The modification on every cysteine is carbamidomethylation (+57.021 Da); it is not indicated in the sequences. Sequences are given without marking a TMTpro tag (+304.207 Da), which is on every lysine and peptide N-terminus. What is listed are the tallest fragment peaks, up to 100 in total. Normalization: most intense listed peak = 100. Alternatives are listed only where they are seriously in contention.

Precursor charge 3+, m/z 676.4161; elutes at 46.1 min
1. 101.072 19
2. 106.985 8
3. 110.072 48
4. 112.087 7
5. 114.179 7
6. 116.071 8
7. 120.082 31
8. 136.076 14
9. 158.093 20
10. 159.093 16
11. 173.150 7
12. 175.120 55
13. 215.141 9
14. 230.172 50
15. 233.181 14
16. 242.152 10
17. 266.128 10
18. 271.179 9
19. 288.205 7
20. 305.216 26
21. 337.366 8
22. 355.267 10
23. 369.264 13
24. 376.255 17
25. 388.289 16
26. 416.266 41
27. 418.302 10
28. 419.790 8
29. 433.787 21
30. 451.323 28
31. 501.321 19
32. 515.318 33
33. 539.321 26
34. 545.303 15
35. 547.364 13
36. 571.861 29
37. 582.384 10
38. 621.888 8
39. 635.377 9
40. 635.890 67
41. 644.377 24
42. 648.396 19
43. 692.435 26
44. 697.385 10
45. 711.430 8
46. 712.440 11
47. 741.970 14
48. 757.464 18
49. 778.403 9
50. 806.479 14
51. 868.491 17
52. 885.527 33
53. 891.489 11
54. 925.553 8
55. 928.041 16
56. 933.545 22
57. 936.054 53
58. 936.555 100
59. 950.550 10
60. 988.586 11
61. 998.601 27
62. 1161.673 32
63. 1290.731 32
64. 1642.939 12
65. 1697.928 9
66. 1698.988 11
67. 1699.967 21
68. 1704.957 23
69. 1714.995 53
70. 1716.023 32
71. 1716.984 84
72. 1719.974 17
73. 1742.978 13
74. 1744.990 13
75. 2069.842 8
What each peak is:
635.890,b5++
175.120,y1
416.266,y3
515.318,b3++
885.527,y7
1161.673,y9
1290.731,y10
571.861,b4++
998.601,y8
692.435,b6++
305.216,cleaved tag
644.377,y5
433.787,b2++
158.093,y1-NH3
101.072,Imm-Q
757.464,y6
868.491,y7-NH3
545.303,y4
136.076,Imm-Y
806.479,b8++
741.970,b7++
369.264,b1++
271.179,y2-NH3
112.087,Imm-R-NH3
288.205,y2
Leading candidate: KEYIQLVEQLR (99%)
Formula: C80[13C]14H157N19[15N]4O25
Backbone bonds with an ion: 10 of 10
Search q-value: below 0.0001
Source protein: Very low-density lipoprotein receptor (Vldlr, P98156)
Residues: 459-469
Organism: Mus musculus
Precursor neutral mass: 2026.226 Da

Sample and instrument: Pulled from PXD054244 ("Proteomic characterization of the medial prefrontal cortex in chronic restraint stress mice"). The biological material was derived from Mus musculus. Conditions of this sample: material: medial prefrontal cortex. Digested with trypsin. What were the spectra measured on? Orbitrap Fusion Lumos.